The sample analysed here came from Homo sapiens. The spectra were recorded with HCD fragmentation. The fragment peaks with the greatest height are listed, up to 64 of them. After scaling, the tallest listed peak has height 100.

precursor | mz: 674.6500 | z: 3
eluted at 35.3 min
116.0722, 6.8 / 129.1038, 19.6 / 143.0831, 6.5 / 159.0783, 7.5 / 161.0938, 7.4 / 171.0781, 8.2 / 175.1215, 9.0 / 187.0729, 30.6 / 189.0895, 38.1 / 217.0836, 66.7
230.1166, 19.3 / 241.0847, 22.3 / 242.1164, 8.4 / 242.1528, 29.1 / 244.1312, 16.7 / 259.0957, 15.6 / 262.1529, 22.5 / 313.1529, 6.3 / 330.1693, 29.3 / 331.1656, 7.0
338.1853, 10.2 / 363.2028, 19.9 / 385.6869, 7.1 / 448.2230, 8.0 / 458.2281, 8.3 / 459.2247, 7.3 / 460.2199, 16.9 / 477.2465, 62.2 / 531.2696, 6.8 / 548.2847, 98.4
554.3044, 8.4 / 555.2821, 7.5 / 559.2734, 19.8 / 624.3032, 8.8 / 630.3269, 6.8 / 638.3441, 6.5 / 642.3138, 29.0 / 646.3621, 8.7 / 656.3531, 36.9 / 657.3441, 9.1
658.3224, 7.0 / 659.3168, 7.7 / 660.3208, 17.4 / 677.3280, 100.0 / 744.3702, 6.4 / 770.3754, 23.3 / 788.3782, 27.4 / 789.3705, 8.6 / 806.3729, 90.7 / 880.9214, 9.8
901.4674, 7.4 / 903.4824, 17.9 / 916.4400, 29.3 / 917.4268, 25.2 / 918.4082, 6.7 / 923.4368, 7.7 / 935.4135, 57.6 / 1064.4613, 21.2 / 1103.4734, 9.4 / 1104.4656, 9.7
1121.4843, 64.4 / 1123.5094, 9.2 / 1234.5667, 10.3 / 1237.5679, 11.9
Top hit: SEIQTTQLGEEEEANTSR
Match confidence: high
Precursor mass error: +4.8 ppm | Explained intensity: 75% | Species: Homo sapiens
Explained peaks:
  159.0783 int. GE-28
  175.1215 y1
  187.0729 int. GE
  189.0895 a2
  217.0836 b2
  230.1166 int. QT
  241.0847 int. EE-18
  242.1528 int. IQ
  259.0957 int. EE
  262.1529 y2
  313.1529 int. QTT-18
  330.1693 b3
  331.1656 int. QTT
  363.2028 y3
  458.2281 b4
  459.2247 int. QTTQ
  460.2199 y4-17
  477.2465 y4
  548.2847 y5
  559.2734 b5
  642.3138 b6-18
  659.3168 y6-18
  660.3208 b6
  677.3280 y6
  770.3754 b7-18
  788.3782 b7
  806.3729 y7
  901.4674 b8
  935.4135 y8
  1064.4613 y9
  1103.4734 y10-18
  1104.4656 y10-17
  1121.4843 y10
  1234.5667 y11